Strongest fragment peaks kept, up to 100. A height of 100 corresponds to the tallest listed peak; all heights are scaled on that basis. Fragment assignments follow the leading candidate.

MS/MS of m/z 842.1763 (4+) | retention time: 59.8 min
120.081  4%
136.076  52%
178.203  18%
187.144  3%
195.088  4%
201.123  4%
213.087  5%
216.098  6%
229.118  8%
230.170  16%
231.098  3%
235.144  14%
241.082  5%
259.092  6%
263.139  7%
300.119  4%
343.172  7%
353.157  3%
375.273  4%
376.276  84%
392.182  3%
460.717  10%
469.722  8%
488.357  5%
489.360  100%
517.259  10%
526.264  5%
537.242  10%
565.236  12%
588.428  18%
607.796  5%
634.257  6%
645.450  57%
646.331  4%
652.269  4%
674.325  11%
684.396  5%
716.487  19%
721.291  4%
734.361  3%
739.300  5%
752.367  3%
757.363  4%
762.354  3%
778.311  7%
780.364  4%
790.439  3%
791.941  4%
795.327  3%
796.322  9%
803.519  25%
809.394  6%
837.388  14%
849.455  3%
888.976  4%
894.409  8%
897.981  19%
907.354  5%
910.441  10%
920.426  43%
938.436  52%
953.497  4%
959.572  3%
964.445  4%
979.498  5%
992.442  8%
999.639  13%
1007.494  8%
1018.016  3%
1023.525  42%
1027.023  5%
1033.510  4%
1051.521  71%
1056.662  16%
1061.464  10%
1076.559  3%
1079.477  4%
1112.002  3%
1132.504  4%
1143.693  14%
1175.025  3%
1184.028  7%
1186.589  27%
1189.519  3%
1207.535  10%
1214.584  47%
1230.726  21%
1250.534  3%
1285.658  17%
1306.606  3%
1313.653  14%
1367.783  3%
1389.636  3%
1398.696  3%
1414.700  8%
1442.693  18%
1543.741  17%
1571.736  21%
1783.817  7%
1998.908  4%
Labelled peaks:
  376.28 y1
  489.36 y2
  588.43 y3
  645.45 y4
  716.49 y5
  803.52 y6
  999.64 y8
  1056.66 y9
  1143.69 y10
  1230.73 y11
  1367.78 y12
  684.40 y12++
  791.94 y15++
  849.46 y16++
  897.98 y17++
  1027.02 y19++
  1076.56 y20++
  343.17 b3
  674.33 b6
  837.39 b7
  938.44 b8
  469.72 b8++
  1051.52 b9
  526.26 b9++
  1214.58 b10
  607.80 b10++
  1313.65 b11
  1442.69 b12
  1571.74 b13
  1783.82 b15
  1998.91 b18
  1112.00 b20++
  1184.03 b22++
  1389.64 b27++
  888.98 y17-H2O++
  953.50 y18-H2O++
  1018.02 y19-H2O++
  920.43 b8-H2O
  460.72 b8-H2O++
  1033.51 b9-H2O
  517.26 b9-H2O++
  1175.03 b22-H2O++
  646.33 a6
  809.39 a7
  910.44 a8
  1023.53 a9
  1186.59 a10
  1285.66 a11
  1414.70 a12
  1543.74 a13
  195.09 int. GH
  201.12 int. VE-CO
  213.09 int. PD
  216.10 int. SAG
  229.12 int. VE
  231.10 int. EE-CO
  235.14 int. YV-CO
  241.08 int. EE-H2O
  259.09 int. EE
  263.14 int. YV
  300.12 int. PDS
  353.16 int. SAGH
  392.18 int. YVE
  565.24 int. PDSAGH
  120.08 imm(F)
  136.08 imm(Y)
  230.17 tag ion
Peptide candidates:
  ADRPSFYTIYVEEPDSAGHSSGPVSAGVIK(tmt): 99%
Modifications: a TMT 6/10/11-plex tag on K30; Chemical formula: C147[13C]4H230N37[15N]O49; Calculated mass: 3364.6778 Da; Mass error: -0.5 ppm; Cleavages seen: 22 of 29; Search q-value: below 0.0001; Source protein: Ectonucleotide pyrophosphatase/phosphodiesterase family member 3 (Enpp3, Q6DYE8); Location: 311-340; Taxon: Mus musculus; Neutral mass: 3364.676 Da

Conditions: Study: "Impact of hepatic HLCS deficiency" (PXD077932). The biological material was derived from Mus musculus. Sample details: run type: fraction series; material: liver; genotype: Hlcs floxed; time: 24 h fasted; tmt mix: eGFP-injected control and iCre-injected Hlcs liver knockout; fraction: 16. Cleavage enzyme: trypsin. Instrument: Orbitrap Fusion Lumos (fragmentation by HCD).